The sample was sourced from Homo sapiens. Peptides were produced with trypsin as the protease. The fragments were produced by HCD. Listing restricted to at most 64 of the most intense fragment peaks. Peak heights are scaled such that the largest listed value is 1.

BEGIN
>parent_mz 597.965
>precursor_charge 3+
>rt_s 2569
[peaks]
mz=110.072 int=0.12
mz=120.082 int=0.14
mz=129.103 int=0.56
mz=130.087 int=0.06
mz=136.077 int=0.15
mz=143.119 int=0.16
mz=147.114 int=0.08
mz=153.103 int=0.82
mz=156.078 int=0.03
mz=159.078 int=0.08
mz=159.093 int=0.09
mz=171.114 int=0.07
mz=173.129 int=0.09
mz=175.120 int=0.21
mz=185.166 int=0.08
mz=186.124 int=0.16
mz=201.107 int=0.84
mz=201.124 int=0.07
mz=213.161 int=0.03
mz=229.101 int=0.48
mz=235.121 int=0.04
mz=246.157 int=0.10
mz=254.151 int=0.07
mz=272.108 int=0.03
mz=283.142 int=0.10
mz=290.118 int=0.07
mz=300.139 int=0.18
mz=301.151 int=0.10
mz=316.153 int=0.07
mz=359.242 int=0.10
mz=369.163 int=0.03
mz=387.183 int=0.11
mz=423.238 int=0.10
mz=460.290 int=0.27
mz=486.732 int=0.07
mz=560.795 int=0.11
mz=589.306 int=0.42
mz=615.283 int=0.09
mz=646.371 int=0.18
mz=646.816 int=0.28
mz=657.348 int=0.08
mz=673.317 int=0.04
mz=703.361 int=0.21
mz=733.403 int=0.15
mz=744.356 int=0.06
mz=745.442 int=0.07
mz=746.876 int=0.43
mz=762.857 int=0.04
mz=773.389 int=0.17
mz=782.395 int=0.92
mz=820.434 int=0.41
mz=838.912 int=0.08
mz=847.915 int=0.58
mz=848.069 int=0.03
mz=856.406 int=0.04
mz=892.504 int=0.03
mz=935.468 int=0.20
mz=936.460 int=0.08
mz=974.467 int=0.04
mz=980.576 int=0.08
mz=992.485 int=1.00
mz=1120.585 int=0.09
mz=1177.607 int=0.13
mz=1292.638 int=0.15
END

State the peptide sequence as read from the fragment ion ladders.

The 3+ precursor ion, m/z 597.965, has neutral mass 1790.873 Da.

For the y series, read from the C-terminus and start from water plus a proton (19.018):
y1 175.120: +156.102 = R
y2 246.157: +71.037 = A
y3 359.242: +113.085 = L/I
y4 460.290: +101.048 = T
y5 646.371: +186.081 = W
y6 733.403: +87.032 = S
y7 820.434: +87.031 = S
y8 935.468: +115.034 = D
y9 992.485: +57.017 = G
y10 1120.585: +128.100 = K
y11 1177.607: +57.022 = G
y12 1292.638: +115.031 = D
Remainder from the last y ion to MH+: 499.24 = a gap, not read here

b series, reading in from the N-terminus, initial value a proton (1.007):
b2 229.101: +228.094 = tentatively D + L/I, or E + V, or M + P, or N + N, order unknown
b3 300.139: +71.038 = A
b? 615.283: +315.144 = a gap, not read here

Given the precursor mass, the b ion at 300.139 and the y ion at 1292.638 break bonds that are 200.11 apart: tentatively L/I + S, or T + V, order unknown

Reading, N- to C-terminus: <gap 228.094>A<gap 200.11>DGKGDSSWTLAR (unresolved stretches are given as masses). L stands for leucine or isoleucine, which have the same mass.

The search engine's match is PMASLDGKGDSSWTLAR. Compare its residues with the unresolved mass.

Gap 228.094 -> PM (228.093)
Gap 200.11 -> SL (200.116)
Whole peptide: calculated 1790.862 Da, measured 1790.873.

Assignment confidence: very strong, 99%
Fragment assignments: {"AS internal": 159.08, "immonium W": 159.09, "SL-CO internal": 173.13, "y1": 175.12, "GK internal": 186.12, "a2": 201.11, "SL internal": 201.12, "b2": 229.10, "y2": 246.16, "MAS-H2O internal": 272.11, "MAS internal": 290.12, "b3": 300.14, "DGK internal": 301.15, "SLD internal": 316.15, "y3": 359.24, "b4-H2O": 369.16, "y4": 460.29, "b10 2+": 486.73, "y10 2+": 560.80, "y11 2+": 589.31, "b6": 615.28, "y5": 646.37, "y12 2+": 646.82, "y13 2+": 703.36, "y6": 733.40, "y14 2+": 746.88, "y15-H2O 2+": 773.39, "y15 2+": 782.40, "y7": 820.43, "y16-H2O 2+": 838.91, "y16 2+": 847.92, "y8": 935.47, "y9-H2O": 974.47, "y9": 992.49, "y10": 1120.59, "y11": 1177.61, "y12": 1292.64}